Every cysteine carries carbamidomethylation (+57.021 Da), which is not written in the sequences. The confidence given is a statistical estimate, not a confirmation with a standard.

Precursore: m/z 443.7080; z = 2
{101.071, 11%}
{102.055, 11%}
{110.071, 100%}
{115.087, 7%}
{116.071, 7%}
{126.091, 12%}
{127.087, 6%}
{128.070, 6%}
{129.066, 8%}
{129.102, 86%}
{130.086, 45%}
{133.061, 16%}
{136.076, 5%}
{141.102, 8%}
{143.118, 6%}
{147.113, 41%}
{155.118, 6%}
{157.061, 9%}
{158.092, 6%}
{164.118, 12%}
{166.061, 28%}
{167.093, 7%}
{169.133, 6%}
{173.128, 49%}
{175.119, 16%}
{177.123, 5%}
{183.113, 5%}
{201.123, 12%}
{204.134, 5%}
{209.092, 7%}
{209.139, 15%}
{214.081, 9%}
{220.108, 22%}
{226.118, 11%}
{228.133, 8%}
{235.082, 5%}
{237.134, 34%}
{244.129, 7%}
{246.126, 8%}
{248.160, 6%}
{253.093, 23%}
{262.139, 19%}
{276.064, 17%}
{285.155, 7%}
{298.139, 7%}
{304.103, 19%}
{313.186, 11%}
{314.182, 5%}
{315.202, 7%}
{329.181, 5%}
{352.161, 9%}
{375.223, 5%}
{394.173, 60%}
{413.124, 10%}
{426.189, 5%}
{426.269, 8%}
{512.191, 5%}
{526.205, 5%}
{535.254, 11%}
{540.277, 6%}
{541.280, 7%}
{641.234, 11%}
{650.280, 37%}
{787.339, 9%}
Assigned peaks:
- y1, 147.113
- y2, 262.139
- y3, 375.223
- y4, 535.254
- y5, 650.280
- y6, 787.339
- y6++, 394.173
- b2, 237.134
- b3, 352.161
- b4, 512.191
- y1-H2O, 129.102
- y1-NH3, 130.086
- y2-H2O, 244.129
- a2, 209.139
- int HD, 253.093
- int DC, 276.064
- int HDC, 413.124
- int HDCL, 526.205
- imm(H), 110.071
Putative IDs: {"VHDCLDK": 0.99}
Modified residues: only the fixed ones | Chemical formula: C36H59N11O13S | Theoretical neutral mass: 885.4015 Da | Precursor mass error: -0.0 ppm | Bond coverage: 6 of 6 | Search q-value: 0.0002 | Protein: Bm2468 (Bm17155, A0A0H5S1S2) | Stretches of unproven order: none

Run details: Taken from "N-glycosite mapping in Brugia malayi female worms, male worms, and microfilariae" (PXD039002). Sample origin: Brugia malayi. Sample conditions: material: microfilariae; time: microfilariae; treatment: PNGase F deglycosylation in 18O water; extract: total tryptic peptides (no enrichment). Proteins were proteolysed with trypsin. Fragmentation was carried out by HCD, with Q Exactive as the instrument.